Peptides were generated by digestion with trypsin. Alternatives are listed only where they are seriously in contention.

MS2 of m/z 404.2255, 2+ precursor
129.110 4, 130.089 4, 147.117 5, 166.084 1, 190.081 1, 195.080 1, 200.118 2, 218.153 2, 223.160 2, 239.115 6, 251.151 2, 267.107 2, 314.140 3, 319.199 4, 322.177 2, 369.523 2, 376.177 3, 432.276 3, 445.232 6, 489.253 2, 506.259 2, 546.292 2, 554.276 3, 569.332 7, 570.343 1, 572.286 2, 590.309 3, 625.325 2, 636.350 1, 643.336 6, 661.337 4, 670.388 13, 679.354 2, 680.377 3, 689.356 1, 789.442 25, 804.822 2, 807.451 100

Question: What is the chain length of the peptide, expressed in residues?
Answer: Residue count: 7.

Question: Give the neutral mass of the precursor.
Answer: First m/z − 1.00728, then × 2: 806.436 Da.

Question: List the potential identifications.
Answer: HTHITAK 0.99

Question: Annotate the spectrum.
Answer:
| m/z | ion |
|---|---|
| 807.451 | parent |
| 670.388 | y6 |
| 569.332 | y5 |
| 239.115 | b2 |
| 643.336 | b6-H2O |
| 147.117 | y1 |
| 661.337 | b6 |
| 319.199 | y3 |
| 130.089 | y1-NH3 |
| 376.177 | b3 |
| 432.276 | y4 |
| 590.309 | b5 |
| 322.177 | b6-H2O(2+) |
| 489.253 | b4 |
| 218.153 | y2 |
| 572.286 | b5-H2O |
| 570.343 | y5 13C |